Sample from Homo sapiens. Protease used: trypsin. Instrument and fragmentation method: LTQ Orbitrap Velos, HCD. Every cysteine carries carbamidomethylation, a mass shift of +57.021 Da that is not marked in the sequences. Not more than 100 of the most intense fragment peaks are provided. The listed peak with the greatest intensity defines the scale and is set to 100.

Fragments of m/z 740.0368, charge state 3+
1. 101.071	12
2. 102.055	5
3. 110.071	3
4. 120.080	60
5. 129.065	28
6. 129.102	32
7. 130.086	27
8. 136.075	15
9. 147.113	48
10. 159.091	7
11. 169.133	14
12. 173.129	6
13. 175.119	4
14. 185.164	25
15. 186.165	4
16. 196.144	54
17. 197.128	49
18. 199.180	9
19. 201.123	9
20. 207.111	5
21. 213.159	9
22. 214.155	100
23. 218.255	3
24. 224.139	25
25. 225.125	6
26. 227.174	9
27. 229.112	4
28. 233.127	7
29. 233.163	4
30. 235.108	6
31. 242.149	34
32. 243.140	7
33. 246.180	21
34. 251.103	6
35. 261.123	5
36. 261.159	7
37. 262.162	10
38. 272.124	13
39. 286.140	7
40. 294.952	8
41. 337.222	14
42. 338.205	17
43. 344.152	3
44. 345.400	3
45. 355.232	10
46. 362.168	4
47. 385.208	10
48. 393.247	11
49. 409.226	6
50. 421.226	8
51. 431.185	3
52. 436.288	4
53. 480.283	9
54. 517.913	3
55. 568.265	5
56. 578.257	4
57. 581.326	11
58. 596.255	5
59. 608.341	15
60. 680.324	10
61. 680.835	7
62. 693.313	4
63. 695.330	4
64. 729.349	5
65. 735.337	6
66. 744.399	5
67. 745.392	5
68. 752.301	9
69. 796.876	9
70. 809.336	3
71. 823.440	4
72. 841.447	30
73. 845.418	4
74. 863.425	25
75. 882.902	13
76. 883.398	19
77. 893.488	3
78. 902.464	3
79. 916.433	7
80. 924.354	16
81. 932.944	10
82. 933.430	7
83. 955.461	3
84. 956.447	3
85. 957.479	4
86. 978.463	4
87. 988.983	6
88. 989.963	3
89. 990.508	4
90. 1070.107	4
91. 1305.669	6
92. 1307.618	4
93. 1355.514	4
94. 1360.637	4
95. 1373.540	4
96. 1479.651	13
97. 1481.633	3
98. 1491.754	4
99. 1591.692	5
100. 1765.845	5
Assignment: QILVGDIGDTVEDPYTSFVK with a sodium ion in place of a proton (+21.982 Da); the site is not settled
Confidence: 90%
Taxon: Homo sapiens; Precursor neutral mass: 2217.089 Da
Matched peaks: {"y1+": 147.113, "y2+": 246.180, "y3+": 393.247, "y3++": 197.128, "y4+": 480.283, "y5+": 581.326, "y6+": 744.399, "y7+": 841.447, "y7++": 421.226, "y8+": 978.463, "y11+": 1307.618, "y13+": 1479.651, "y14++": 796.876, "y16++": 882.902, "y18++": 988.983, "b2+": 242.149, "b3+": 355.232, "y1-H2O+": 129.102, "y1-NH3+": 130.086, "y7-H2O+": 823.440, "b2-H2O+": 224.139, "b2-NH3+": 225.125, "b3-H2O+": 337.222, "b3-NH3+": 338.205, "b4-H2O+": 436.288, "b6-H2O+": 608.341, "b9-H2O+": 893.488, "b13-NH3+": 1360.637, "a1+": 101.071, "a2+": 214.155, "internal TV-CO": 173.129, "internal LV-CO": 185.164, "internal IL-CO": 199.180, "internal TV": 201.123, "internal SF-CO": 207.111, "internal LV": 213.159, "internal IL": 227.174, "internal PY-CO": 233.127, "internal SF": 235.108, "internal PY": 261.123, "internal VGD": 272.124, "internal GDI": 286.140, "internal PYT": 362.168, "internal LVGD": 385.208, "E immonium": 102.055, "F immonium": 120.080, "Y immonium": 136.075, "y16++ 13C": 883.398}